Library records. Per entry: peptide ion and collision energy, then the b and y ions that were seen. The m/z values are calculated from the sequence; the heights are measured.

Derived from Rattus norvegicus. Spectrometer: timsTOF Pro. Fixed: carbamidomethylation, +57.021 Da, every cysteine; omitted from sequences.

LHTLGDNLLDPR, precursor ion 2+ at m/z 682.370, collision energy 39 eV
251.150 25 b2
272.172 100 y2
352.198 46 b3
465.282 13 b4
522.303 34 b5
637.330 29 b6
727.410 22 y6
864.457 12 b8
899.458 23 y8
1012.542 48 y9
1092.568 4 b10
1113.590 22 y10

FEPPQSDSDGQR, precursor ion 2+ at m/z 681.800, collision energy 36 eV
360.199 23 y3
562.258 44 y5
677.285 23 y6
764.317 60 y7
892.375 28 y8
989.428 31 y9
1086.481 100 y10

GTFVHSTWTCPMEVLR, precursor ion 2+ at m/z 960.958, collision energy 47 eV
387.271 81 y3
405.213 39 b4
542.272 86 b5
629.304 70 b6
647.354 52 y5
730.352 51 b7
744.407 100 y6
904.438 50 y7
916.431 96 b8
1005.486 44 y8
1017.479 30 b9
1177.510 42 b10
1191.565 47 y9
1292.613 47 y10
1379.645 17 y11
1516.703 23 y12

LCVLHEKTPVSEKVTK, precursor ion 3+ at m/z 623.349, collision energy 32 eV
274.122 16 b2
346.203 29 y6^2+
347.229 12 y3
373.190 10 b3
395.737 8 y7^2+
440.739 20 b7^2+
444.263 57 y8^2+
475.324 13 y4
486.274 16 b4
491.263 17 b8^2+
494.787 26 y9^2+
589.324 44 b10^2+
604.366 18 y5
623.333 16 b5
623.356 100 y11^2+
691.398 23 y6
691.886 10 y12^2+
697.361 22 b12^2+
748.428 44 y13^2+
752.376 11 b6
761.408 11 b13^2+
790.467 18 y7
797.962 28 y14^2+
810.943 23 b14^2+
861.466 23 b15^2+
877.977 18 y15^2+
880.471 13 b7
887.520 23 y8
981.519 16 b8
988.567 11 y9
1116.662 9 y10
1177.640 13 b10

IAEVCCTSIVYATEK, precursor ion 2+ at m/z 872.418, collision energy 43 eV
314.171 100 b3
377.203 44 y3
448.240 48 y4
573.270 38 b5
611.304 21 y5
710.372 53 y6
910.488 43 y8
1011.536 26 y9
1133.533 35 b10
1171.566 11 y10
1331.597 10 y11

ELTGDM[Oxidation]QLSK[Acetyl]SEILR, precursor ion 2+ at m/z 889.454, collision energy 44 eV
288.203 31 y2
401.287 32 y3
516.230 44 b5
530.330 71 y4
617.362 79 y5
663.265 23 b6
787.467 40 y6
791.324 21 b7
874.499 100 y7
904.408 10 b8
987.583 25 y8
1115.642 27 y9
1161.546 10 b10
1248.578 41 b11
1262.677 37 y10
1377.620 6 b12
1377.704 14 y11
1434.726 4 y12

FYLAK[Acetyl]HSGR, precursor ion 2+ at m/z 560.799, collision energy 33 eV
232.140 18 y2
311.139 100 b2
319.172 19 y3
424.223 20 b3
456.231 47 y4
495.260 9 b4
626.337 73 y5
665.366 14 b5
697.374 71 y6
802.425 13 b6
810.458 64 y7
889.457 13 b7
973.521 20 y8

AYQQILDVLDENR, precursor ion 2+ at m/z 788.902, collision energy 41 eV
363.166 45 b3
418.204 18 y3
491.225 39 b4
533.231 38 y4
604.309 34 b5
646.315 47 y5
745.384 100 y6
860.411 34 y7
973.495 79 y8
1086.579 41 y9
1214.638 26 y10

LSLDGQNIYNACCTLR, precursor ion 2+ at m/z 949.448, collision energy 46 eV
201.123 33 b2
288.203 33 y2
314.207 25 b3
389.251 55 y3
429.234 47 b4
486.256 29 b5
549.281 65 y4
614.314 26 b6
709.312 51 y5
728.357 55 b7
780.349 52 y6
841.441 68 b8
894.392 100 y7
1004.505 24 b9
1057.455 94 y8
1118.548 17 b10
1170.539 15 y9
1189.585 19 b11
1284.582 35 y10
1412.641 15 y11
1469.662 28 y12
1584.689 3 y13

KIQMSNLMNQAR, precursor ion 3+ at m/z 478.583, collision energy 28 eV
370.245 22 b3
374.215 44 y3
488.258 100 y4
501.285 41 b4
588.317 33 b5
619.298 79 y5
702.360 42 b6
732.382 21 y6
815.444 37 b7

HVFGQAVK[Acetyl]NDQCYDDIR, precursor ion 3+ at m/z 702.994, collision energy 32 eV
288.203 59 y2
403.230 100 y3
455.251 53 b8^2+
518.257 84 y4
542.722 41 y8^2+
569.283 67 b5
569.786 66 b10^2+
599.743 84 y9^2+
633.815 71 b11^2+
640.320 17 b6
681.320 33 y5
684.796 43 y10^2+
734.330 43 y11^2+
739.389 84 b7
769.849 43 y12^2+
841.351 34 y6
909.494 30 b8
935.923 48 y15^2+
969.409 52 y7
1084.436 32 y8
1138.564 20 b10
1198.479 70 y9

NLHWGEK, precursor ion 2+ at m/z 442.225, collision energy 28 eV
333.177 47 y3
365.193 56 b3
519.256 50 y4
551.273 37 b4
608.294 11 b5
656.315 100 y5
737.337 44 b6
769.399 22 y6

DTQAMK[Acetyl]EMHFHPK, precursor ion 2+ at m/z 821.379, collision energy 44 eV
345.140 32 b3
381.224 75 y3
416.178 92 b4
528.293 88 y4
665.352 100 y5
796.392 57 y6
846.366 50 b7
925.435 48 y7
977.407 52 b8
1095.540 33 y8
1114.466 48 b9
1226.581 63 y9
1398.593 52 b11

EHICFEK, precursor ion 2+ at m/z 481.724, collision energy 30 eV
267.109 56 b2
276.155 69 y2
380.193 57 b3
423.224 52 y3
540.224 40 b4
583.254 100 y4
687.292 62 b5
696.339 46 y5
833.397 25 y6